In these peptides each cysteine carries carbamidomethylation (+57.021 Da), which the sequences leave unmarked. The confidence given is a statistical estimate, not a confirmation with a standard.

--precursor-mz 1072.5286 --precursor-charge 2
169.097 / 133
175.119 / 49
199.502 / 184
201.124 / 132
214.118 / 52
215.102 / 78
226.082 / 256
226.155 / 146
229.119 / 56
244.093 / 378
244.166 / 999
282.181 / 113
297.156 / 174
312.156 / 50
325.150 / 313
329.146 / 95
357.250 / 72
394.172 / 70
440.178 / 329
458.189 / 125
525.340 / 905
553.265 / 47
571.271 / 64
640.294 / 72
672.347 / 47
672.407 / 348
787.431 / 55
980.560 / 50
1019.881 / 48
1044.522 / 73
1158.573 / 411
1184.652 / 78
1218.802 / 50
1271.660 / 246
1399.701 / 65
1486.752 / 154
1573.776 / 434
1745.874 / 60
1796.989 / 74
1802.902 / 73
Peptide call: ENVDLSSQLNEQDFPALPK (confident, 99%)
Elemental formula: C93H146N24O34 | Calculated mass: 2143.0433 Da | Cleavages seen: 13 of 18
Peak identities:
169.097 / 133 = internal PA
175.119 / 49 = n/a
199.502 / 184 = n/a
201.124 / 132 = internal LS
214.118 / 52 = internal NV
215.102 / 78 = internal VD
226.082 / 256 = b2-H2O
226.155 / 146 = y2-H2O
229.119 / 56 = internal DL
244.093 / 378 = b2
244.166 / 999 = y2
282.181 / 113 = internal PAL
297.156 / 174 = n/a
312.156 / 50 = n/a
325.150 / 313 = b3-H2O
329.146 / 95 = internal NVD
357.250 / 72 = y3
394.172 / 70 = n/a
440.178 / 329 = b4-H2O
458.189 / 125 = b4
525.340 / 905 = y5
553.265 / 47 = b5-H2O
571.271 / 64 = b5
640.294 / 72 = b6-H2O
672.347 / 47 = n/a
672.407 / 348 = y6
787.431 / 55 = y7
980.560 / 50 = n/a
1019.881 / 48 = n/a
1044.522 / 73 = y9
1158.573 / 411 = y10
1184.652 / 78 = n/a
1218.802 / 50 = n/a
1271.660 / 246 = y11
1399.701 / 65 = y12
1486.752 / 154 = y13
1573.776 / 434 = y14
1745.874 / 60 = n/a
1796.989 / 74 = n/a
1802.902 / 73 = n/a

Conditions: Organism: Schistosoma mansoni. Sample conditions: material: esophageal fragment; time: adult, 45 days after mouse infection. Protein digestion was performed with trypsin.